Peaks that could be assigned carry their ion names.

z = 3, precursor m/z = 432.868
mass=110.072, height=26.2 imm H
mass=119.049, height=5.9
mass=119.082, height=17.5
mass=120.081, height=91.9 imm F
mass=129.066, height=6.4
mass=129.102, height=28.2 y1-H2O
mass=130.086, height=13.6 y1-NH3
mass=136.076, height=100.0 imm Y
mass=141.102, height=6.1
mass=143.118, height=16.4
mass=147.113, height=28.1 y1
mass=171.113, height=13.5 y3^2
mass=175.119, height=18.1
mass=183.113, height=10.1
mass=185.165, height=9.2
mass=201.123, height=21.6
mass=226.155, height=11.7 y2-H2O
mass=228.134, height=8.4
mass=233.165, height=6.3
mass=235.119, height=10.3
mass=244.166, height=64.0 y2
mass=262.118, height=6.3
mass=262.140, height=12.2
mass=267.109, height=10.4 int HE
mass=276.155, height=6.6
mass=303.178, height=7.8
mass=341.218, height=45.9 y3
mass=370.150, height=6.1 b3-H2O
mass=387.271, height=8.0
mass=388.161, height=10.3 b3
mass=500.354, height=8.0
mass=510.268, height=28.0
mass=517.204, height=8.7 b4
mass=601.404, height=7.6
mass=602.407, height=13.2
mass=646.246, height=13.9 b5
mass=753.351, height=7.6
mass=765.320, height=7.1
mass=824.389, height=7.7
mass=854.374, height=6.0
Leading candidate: SYHEEFYPPK, 99%
Modified residues: none | Chemical formula: C62H81N13O18 | Share of listed intensity explained: 64% | Observed mass: 1295.582 Da | Order not shown by the fragments: S1-H3, F6-Y7

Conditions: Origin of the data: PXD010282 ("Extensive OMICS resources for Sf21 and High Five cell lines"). Species listed for the study: Spodoptera frugiperda and Trichoplusia ni. Experimental condition: strain: Sf21; material: cells; extract: tryptic peptides, high pH reversed-phase prefractionated; method: MaxQuant Andromeda peak list, HCD FTMS. Digestion protease: trypsin. These are deconvoluted peaks, so an ion of higher charge, the precursor included, can appear at its 1+ m/z.